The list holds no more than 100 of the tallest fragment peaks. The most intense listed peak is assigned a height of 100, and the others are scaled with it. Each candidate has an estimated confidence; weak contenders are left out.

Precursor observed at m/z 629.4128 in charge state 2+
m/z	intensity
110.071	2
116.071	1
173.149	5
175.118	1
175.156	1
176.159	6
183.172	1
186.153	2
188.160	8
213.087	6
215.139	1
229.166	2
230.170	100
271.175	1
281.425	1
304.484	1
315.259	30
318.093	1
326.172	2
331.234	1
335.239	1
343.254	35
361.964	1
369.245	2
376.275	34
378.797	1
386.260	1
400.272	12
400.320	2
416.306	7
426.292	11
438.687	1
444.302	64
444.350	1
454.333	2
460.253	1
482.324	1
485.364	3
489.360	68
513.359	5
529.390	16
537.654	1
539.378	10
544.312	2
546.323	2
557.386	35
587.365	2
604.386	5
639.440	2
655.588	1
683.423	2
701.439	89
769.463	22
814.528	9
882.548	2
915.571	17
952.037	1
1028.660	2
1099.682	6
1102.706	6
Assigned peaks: 376.275: y1 | 489.360: y2 | 604.386: y3 | 701.439: y4 | 814.528: y5 | 915.571: y6 | 343.254: b1 | 444.302: b2 | 557.386: b3 | 769.463: b5 | 882.548: b6 | 587.365: y3-NH3 | 683.423: y4-H2O | 426.292: b2-H2O | 539.378: b3-H2O | 315.259: a1 | 416.306: a2 | 529.390: a3 | 213.087: int(PD) | 215.139: int(TI) | 326.172: int(IPD) | 230.170: intact tag
Sequence: [TMT6plex]-ITIPDIK[TMT6plex], 0.99
Mods: a TMT 6/10/11-plex tag on the N-terminus and a TMT 6/10/11-plex tag on K7 | Precursor error: +0.1 ppm | Matched intensity: 85% | Backbone bonds with an ion: 6 of 6 | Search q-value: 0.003 | Protein's organism: Homo sapiens | Observed mass: 1256.811 Da | Stretches of unproven order: none

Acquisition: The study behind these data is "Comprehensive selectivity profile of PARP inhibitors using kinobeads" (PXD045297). The sample was obtained from Homo sapiens. Kinobeads competition pull-down with PARP inhibitors (olaparib, talazoparib, niraparib) in a lysate mix of human cell lines and placenta, in a 9-point dose-response with TMT quantification. The aim is to find kinase off-targets of each inhibitor. Sample conditions: material: lysate mix of HEK293, K-562, HepG2 cells and placenta; method: kinobeads pull-down, TMT labelled. Proteins were digested with trypsin.